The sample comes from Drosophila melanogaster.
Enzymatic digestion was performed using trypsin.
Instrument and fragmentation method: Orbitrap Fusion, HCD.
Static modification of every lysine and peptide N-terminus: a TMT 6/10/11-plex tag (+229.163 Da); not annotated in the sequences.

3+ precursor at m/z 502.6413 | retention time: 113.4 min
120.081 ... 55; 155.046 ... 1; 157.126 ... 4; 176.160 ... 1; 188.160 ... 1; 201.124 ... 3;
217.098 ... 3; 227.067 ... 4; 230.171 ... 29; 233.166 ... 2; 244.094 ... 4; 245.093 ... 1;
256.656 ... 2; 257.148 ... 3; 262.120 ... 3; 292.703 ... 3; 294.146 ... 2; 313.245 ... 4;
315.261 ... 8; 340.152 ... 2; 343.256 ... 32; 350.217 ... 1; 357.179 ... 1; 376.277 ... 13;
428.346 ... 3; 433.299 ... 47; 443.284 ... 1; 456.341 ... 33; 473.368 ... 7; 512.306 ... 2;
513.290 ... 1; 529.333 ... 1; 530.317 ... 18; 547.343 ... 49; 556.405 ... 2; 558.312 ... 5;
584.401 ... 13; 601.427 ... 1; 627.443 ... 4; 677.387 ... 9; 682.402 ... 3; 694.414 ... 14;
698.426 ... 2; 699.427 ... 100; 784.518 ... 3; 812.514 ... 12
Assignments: 699.427: b4; 120.081: imm F; 547.343: y3; 433.299: y2; 456.341: b2; 343.256: b1; 230.171: tag ion; 530.317: y3-NH3; 694.414: y4; 584.401: b3; 376.277: y1; 812.514: b5; 677.387: y4-NH3; 315.261: a1; 244.094: int. QD; 784.518: a5; 262.120: int. FN; 428.346: a2; 682.402: b4-NH3; 556.405: a3; 357.179: int. LQD; 529.333: y3-H2O
Top hit: LLQDLFNGK (confidence 99%)
Molecular formula: C64[13C]8H118N14[15N]2O18
Theoretical neutral mass: 1504.9019 Da
Cleavages seen: 8 of 8
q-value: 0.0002
From protein: Heat shock 70 kDa protein cognate 4 (Hsc70-4, P11147)
Residues whose order the peaks leave open: none